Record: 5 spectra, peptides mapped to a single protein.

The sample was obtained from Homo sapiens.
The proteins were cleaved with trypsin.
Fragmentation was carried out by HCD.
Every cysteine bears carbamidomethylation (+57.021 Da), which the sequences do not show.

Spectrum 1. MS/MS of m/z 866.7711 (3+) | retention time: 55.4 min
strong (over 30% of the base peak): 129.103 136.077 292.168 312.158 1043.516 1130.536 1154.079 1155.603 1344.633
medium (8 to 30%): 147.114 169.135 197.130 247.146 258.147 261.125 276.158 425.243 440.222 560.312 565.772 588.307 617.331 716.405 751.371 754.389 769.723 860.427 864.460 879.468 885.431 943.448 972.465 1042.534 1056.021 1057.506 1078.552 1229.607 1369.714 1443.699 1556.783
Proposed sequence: KYPVDLYYLVDVSASMHNNIEK (firm)
Labelled peaks: y1-H2O at 129.103, Imm-Y at 136.077, y1 at 147.114, int PV-CO at 169.135, int PV at 197.130, y2-H2O at 258.147, int YP at 261.125, y2 at 276.158, b2 at 292.168, int PVD at 312.158, int PVDL at 425.243, int LYY at 440.222, y10 2+ at 565.772, int PVDLY at 588.307, y5 at 617.331, b6 at 716.405, int PVDLYY at 751.371, y6 at 754.389, y20 3+ at 769.723, y15 2+ at 860.427, b7 at 879.468, y7 at 885.431, y8 at 972.465, b8 at 1042.534, y18 2+ at 1056.021, y10 at 1130.536, y20 2+ at 1154.079, y11 at 1229.607, y12 at 1344.633, b11 at 1369.714, y13 at 1443.699, y14 at 1556.783

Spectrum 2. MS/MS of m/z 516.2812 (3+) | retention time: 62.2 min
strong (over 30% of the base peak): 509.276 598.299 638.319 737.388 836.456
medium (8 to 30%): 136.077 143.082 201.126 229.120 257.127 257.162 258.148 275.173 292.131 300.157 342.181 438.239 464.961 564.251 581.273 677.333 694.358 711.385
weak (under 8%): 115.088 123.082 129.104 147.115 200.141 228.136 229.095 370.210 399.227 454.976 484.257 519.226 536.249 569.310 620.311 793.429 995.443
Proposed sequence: AANLNNLVVEAYQK (firm)
Labelled peaks: a2 at 115.088, y1-H2O at 129.104, Imm-Y at 136.077, b2 at 143.082, y1 at 147.115, int NL-CO at 200.141, int VE-CO at 201.126, int NL at 228.136, int NN at 229.095, int VE at 229.120, b3 at 257.127, y2-H2O at 257.162, y2-NH3 at 258.148, y2 at 275.173, int YQ at 292.131, int VEA at 300.157, int NLN at 342.181, b4 at 370.210, int VVEA at 399.227, y3 at 438.239, b5 at 484.257, y4 at 509.276, b6-NH3 at 581.273, b6 at 598.299, y5-H2O at 620.311, y5 at 638.319, b7-NH3 at 694.358, b7 at 711.385, y6 at 737.388, b8-NH3 at 793.429, y7 at 836.456

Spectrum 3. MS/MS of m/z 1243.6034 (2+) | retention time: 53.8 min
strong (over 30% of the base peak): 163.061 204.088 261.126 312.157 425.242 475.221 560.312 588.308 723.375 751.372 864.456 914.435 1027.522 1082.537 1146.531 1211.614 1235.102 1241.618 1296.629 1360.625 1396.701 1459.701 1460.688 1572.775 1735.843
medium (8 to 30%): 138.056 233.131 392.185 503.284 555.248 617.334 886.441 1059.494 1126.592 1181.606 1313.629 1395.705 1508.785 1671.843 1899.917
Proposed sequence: YPVDLYYLVDVSASM(ox)HNNIEK (firm)
Labelled peaks: a2 at 233.131, b2 at 261.126, int PVD at 312.157, int DLY at 392.185, int PVDL at 425.242, b4 at 475.221, y4 at 503.284, int DLYY at 555.248, a5 at 560.312, b5 at 588.308, y5 at 617.334, a6 at 723.375, b6 at 751.372, a7 at 886.441, b7 at 914.435, b8 at 1027.522, y9 at 1059.494, y10-CH4SO at 1082.537, b9 at 1126.592, y10 at 1146.531, y11-CH4SO at 1181.606, precursor-CH4SO 2+ at 1211.614, precursor-NH3 2+ at 1235.102, b10 at 1241.618, y12-CH4SO at 1296.629, y12 at 1360.625, y13-CH4SO at 1395.705, y13-CH4SO iso1 at 1396.701, y13 at 1459.701, y14-CH4SO at 1508.785, y14 at 1572.775, y15-CH4SO at 1671.843, y15 at 1735.843

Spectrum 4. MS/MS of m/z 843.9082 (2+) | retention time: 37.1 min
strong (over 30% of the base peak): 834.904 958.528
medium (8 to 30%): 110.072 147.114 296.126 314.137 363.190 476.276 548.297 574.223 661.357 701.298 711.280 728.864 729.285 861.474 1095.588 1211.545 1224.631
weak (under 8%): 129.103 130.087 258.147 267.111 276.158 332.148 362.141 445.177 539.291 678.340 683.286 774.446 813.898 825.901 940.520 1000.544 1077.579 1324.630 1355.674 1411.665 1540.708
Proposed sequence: (ac)-STTMEHPSLGQLSEK (firm)
Labelled peaks: Imm-H at 110.072, y1-H2O at 129.103, y1-NH3 at 130.087, y1 at 147.114, y2-H2O at 258.147, int EH at 267.111, y2 at 276.158, b3-H2O at 314.137, b3 at 332.148, int TME at 362.141, y3 at 363.190, b4-H2O at 445.177, y4 at 476.276, y10-H2O 2+ at 539.291, y10 2+ at 548.297, b5-H2O at 574.223, y6 at 661.357, y12 2+ at 678.340, b6-H2O at 711.280, y13 2+ at 728.864, y7 at 774.446, precursor-H2O 2+ at 834.904, y8 at 861.474, y9-H2O at 940.520, y9 at 958.528, y10-H2O at 1077.579, y10 at 1095.588, b11 at 1211.545, y11 at 1224.631, b12 at 1324.630, y12 at 1355.674, b13 at 1411.665, b14 at 1540.708

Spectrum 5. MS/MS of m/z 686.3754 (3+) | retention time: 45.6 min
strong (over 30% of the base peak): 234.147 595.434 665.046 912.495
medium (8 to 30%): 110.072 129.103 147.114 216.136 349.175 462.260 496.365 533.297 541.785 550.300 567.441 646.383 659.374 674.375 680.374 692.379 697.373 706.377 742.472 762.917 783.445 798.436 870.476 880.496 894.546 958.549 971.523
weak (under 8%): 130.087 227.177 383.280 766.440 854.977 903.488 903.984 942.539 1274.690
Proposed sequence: RLLLVM(ox)TDQTSHLALDSK (firm)
Labelled peaks: Imm-H at 110.072, y1-H2O at 129.103, y1-NH3 at 130.087, y1 at 147.114, y2-H2O at 216.136, int LL at 227.177, y2 at 234.147, y3 at 349.175, b3 at 383.280, y4 at 462.260, b4 at 496.365, y5 at 533.297, y10-NH3 2+ at 541.785, y10 2+ at 550.300, a5 at 567.441, b5 at 595.434, y6 at 646.383, precursor-CH4SO 3+ at 665.046, precursor-H2O 3+ at 680.374, b12-H2O 2+ at 697.373, b12 2+ at 706.377, b6 at 742.472, b13 2+ at 762.917, y7 at 783.445, b14 2+ at 798.436, b15 2+ at 854.977, y8 at 870.476, b8-CH4SO at 894.546, b16-H2O 2+ at 903.488, b16-NH3 2+ at 903.984, b16 2+ at 912.495, b8 at 958.549, y9 at 971.523, b11 at 1274.690

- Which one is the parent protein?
  Integrin beta-8 (ITGB8, P26012).

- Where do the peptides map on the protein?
  KYPVDLYYLVDVSASMHNNIEK (144-165), YPVDLYYLVDVSASMHNNIEK (145-165), RLLLVMTDQTSHLALDSK (278-295), STTMEHPSLGQLSEK (317-331), AANLNNLVVEAYQK (370-383).

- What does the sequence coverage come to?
  69 of the 769 residues, or 9%.